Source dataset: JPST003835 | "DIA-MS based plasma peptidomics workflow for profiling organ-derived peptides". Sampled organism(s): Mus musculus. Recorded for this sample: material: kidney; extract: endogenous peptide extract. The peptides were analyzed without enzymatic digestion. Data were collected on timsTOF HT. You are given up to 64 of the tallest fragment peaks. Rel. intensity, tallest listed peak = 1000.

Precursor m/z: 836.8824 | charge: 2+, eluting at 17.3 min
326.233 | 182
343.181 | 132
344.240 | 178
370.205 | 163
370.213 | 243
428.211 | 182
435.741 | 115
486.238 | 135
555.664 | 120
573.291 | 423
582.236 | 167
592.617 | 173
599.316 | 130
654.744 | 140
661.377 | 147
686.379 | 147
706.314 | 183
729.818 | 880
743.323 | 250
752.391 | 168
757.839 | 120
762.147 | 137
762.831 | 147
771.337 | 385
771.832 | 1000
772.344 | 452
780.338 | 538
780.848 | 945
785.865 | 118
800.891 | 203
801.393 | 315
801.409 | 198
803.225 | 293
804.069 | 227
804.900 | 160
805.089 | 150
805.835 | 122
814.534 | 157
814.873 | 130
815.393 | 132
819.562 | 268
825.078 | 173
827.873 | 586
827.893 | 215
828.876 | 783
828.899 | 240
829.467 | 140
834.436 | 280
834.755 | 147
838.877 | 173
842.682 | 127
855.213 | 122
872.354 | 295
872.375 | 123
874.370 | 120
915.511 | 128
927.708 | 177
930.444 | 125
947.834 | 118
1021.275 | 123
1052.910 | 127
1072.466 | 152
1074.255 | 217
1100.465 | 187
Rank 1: LTKDDLDEEEDTHL
Probability correct: 0.99
Elemental formula: C69H109N17O31 | Calculated monoisotopic mass: 1671.7475 Da | Precursor error: +1.6 ppm | Bonds covered: 8 of 13 | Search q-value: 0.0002 | Taxon: Mus musculus | Observed mass: 1671.750 Da
Peak assignments:
370.205 → y3
573.291 → b5
686.379 → b6
729.818 → y12^2
743.323 → y6
762.831 → b13-NH3^2
771.337 → b13^2
771.832 → y13-NH3^2
780.338 → y13^2
801.393 → b7
827.873 → precursor-H2O^2
872.354 → y7
930.444 → b8
1100.465 → y9